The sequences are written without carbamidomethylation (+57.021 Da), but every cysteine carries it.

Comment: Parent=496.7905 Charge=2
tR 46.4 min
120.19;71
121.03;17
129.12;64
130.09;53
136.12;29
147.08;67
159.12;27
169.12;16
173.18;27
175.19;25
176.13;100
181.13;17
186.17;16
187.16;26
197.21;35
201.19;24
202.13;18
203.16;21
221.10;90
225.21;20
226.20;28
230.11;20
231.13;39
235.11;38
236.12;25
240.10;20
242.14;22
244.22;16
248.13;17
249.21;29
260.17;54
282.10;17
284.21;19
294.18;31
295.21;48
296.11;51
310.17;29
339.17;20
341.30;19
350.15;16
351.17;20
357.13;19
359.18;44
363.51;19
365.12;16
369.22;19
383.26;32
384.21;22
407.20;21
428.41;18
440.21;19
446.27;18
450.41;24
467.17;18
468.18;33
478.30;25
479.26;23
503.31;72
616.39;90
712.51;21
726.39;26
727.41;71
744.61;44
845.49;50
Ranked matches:
1) FTQLGSVLK (almost certain)
PTMs: none
Elemental formula: C46H77N11O13
Error: -3.8 ppm
Matched intensity: 35%
Cleavages seen: 7 of 8
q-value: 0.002
Measured neutral mass: 991.566 Da
Specificity: one end was not made by the enzyme
Peaks accounted for: 221.10 (a2) | 616.39 (y6) | 503.31 (y5) | 147.08 (y1) | 129.12 (y1-18) | 260.17 (y2) | 845.49 (y8) | 359.18 (y3 or b3-18) | 744.61 (y7) | 231.13 (b2-18) | 249.21 (b2) | 726.39 (y7-18) | 242.14 (y2-18) | 341.30 (y3-18) | 446.27 (y4)

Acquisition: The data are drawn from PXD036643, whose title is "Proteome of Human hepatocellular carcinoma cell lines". The sample under study is from Homo sapiens. Sample details: run type: fraction series; strain: HCCLM3; material: cultured cells; health: hepatocellular carcinoma; medium: DMEM with 10% fetal bovine serum; extract: whole-cell lysate tryptic peptides, high-pH reversed-phase fractionated; fraction: 6. The enzyme used for digestion was trypsin. How were the spectra acquired? On Q Exactive HF, using HCD. Fragment m/z values are accurate only to about 0.5.